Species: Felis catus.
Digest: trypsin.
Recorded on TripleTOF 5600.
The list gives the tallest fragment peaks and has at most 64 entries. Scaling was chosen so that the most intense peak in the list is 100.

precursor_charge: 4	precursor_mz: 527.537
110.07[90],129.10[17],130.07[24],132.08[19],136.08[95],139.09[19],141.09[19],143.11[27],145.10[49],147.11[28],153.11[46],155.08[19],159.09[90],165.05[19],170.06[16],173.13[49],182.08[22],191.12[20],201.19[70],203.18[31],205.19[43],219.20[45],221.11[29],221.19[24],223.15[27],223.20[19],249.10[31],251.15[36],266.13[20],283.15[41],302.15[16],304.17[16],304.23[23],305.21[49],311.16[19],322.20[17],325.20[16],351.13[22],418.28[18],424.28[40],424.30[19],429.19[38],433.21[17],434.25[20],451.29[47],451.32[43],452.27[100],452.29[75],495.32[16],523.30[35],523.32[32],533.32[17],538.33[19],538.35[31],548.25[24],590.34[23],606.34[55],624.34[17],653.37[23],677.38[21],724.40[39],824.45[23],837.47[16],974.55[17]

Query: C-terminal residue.
That is lysine (K).

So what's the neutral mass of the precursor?
It comes to 2106.119 Da, via (m/z − 1.00728) × 4.

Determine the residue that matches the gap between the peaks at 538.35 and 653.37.
That is a gap of 115.02, so it matches aspartate (D) (residue mass 115.03).

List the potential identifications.
[iTRAQ8plex]-FATAFYQHLADSK[iTRAQ8plex]
Certainty: high, 99%
Alternatives: none

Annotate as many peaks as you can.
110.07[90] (Imm-H),129.10[17] (?),130.07[24] (?),132.08[19] (?),136.08[95] (Imm-Y),139.09[19] (?),141.09[19] (?),143.11[27] (?),145.10[49] (?),147.11[28] (?),153.11[46] (?),155.08[19] (?),159.09[90] (?),165.05[19] (?),170.06[16] (?),173.13[49] (?),182.08[22] (?),191.12[20] (?),201.19[70] (?),203.18[31] (?),205.19[43] (?),219.20[45] (?),221.11[29] (?),221.19[24] (?),223.15[27] (?),223.20[19] (?),249.10[31] (?),251.15[36] (?),266.13[20] (?),283.15[41] (?),302.15[16] (?),304.17[16] (?),304.23[23] (?),305.21[49] (tag ion),311.16[19] (?),322.20[17] (?),325.20[16] (?),351.13[22] (?),418.28[18] (?),424.28[40] (a1+),424.30[19] (?),429.19[38] (int YQH),433.21[17] (?),434.25[20] (?),451.29[47] (?),451.32[43] (y1+),452.27[100] (?),452.29[75] (b1+),495.32[16] (a2+),523.30[35] (?),523.32[32] (b2+),533.32[17] (?),538.33[19] (?),538.35[31] (y2+),548.25[24] (?),590.34[23] (?),606.34[55] (b3-H2O+),624.34[17] (y8-H2O++),653.37[23] (y3+),677.38[21] (b4-H2O+),724.40[39] (y4+),824.45[23] (b5-H2O+),837.47[16] (?),974.55[17] (y6+)

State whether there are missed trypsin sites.
Zero missed sites.

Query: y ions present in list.
y1, y2, y3, y4 and y6.